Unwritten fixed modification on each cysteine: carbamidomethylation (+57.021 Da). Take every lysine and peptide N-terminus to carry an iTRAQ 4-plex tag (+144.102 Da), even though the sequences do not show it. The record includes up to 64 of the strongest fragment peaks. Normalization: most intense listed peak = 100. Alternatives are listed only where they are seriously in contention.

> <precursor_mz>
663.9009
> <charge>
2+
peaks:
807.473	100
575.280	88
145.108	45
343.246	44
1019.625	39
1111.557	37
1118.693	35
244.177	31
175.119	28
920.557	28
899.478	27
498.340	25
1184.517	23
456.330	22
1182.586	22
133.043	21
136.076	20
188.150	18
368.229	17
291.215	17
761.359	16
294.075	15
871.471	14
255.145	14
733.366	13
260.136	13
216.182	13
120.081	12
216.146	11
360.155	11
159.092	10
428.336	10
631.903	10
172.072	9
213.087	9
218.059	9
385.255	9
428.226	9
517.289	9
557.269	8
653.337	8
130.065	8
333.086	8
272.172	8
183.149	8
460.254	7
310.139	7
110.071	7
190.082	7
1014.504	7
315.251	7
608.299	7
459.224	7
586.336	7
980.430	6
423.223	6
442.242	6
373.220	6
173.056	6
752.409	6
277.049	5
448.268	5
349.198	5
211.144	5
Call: VVLPM[+15.9949]ELPIR (high, 98%)
Modified residues: oxidation on M5; Intensity explained: 41%; Bond coverage: 6 of 9; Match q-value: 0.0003; Precursor neutral mass: 1325.787 Da; Order taken from the database: P4-E6, P8-I9
Identified fragments: cleaved tag 145.108, y1 175.119, a1 216.182, b1 244.177, a2 315.251, b2 343.246, y3-17 368.229, y3 385.255, a3 428.336, b3 456.330, y4 498.340, p-64^2+ 631.903, y7-64 807.473, y7 871.471, y8-64 920.557, y9-64 1019.625

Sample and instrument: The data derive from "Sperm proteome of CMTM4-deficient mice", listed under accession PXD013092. The biological material was derived from Mus musculus. The sample: material: sperm; itraq mix: Cmtm4 knockout and wild type. Proteins were cut into peptides with trypsin. Measured on Q Exactive.